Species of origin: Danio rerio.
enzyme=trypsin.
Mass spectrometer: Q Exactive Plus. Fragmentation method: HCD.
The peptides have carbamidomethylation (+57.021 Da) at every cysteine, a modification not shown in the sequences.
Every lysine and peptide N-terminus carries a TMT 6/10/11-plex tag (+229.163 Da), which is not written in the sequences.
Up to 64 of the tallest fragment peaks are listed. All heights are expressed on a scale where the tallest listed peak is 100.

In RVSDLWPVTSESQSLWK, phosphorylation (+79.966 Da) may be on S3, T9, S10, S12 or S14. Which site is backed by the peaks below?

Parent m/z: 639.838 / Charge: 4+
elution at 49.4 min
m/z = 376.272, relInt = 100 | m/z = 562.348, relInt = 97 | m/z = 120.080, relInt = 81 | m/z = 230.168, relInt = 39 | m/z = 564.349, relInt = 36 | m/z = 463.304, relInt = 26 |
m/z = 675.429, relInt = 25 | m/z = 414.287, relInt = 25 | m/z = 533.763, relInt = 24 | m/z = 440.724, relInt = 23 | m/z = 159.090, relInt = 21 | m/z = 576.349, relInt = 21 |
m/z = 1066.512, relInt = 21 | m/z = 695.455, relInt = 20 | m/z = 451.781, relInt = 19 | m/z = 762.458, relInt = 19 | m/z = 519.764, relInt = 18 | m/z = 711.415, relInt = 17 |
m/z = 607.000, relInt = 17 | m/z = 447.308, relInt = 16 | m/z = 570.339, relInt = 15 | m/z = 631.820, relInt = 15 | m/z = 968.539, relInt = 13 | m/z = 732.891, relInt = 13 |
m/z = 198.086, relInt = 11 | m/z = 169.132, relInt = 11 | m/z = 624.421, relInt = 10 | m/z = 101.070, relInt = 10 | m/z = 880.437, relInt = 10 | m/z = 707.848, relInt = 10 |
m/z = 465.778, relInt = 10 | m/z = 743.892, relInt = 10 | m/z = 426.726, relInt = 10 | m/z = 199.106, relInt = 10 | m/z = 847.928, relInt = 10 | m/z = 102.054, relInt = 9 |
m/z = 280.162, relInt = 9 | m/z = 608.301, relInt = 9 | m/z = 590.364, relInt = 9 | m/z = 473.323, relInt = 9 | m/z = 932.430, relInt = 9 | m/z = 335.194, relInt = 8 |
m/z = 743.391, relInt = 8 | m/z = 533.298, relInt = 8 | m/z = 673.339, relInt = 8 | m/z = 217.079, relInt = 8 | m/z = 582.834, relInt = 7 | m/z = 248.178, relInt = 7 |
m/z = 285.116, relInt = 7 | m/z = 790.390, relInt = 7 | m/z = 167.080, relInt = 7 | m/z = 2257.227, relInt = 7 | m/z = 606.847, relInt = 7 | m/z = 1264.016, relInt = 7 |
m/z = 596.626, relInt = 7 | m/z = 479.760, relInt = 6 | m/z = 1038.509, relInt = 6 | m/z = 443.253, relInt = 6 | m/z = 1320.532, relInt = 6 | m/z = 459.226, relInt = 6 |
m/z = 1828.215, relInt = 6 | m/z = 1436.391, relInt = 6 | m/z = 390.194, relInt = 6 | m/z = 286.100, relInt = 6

The modification sits at S3, so the peptide is RVS(+79.97)DLWPVTSESQSLWK. The signal assigned to b5^2 at 440.724, b6^2 at 533.763 and b6 at 1066.512 is compatible with S3 and not with T9. The ions b5^2 at 440.724, b6^2 at 533.763 and b6 at 1066.512 fit S3 and not S10. ion(s): b5^2 at 440.724, b6^2 at 533.763 and b6 at 1066.512 | fits: S3 | does not fit: S12.

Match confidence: 0.99
Matched peaks: 101.070 imm. Q; 102.054 imm. E; 159.090 imm. W; 230.168 cleaved tag; 335.194 b4-H3PO4^2; 376.272 y1; 440.724 b5^2; 533.298 b7-H3PO4^2; 533.763 b6^2; 562.348 y2; 582.834 b8-H3PO4^2; 631.820 b8^2; 673.339 b9-H2O^2; 675.429 y3; 762.458 y4; 790.390 b11^2; 880.437 b5; 932.430 b14-H2O^2; 968.539 b6-H3PO4; 1066.512 b6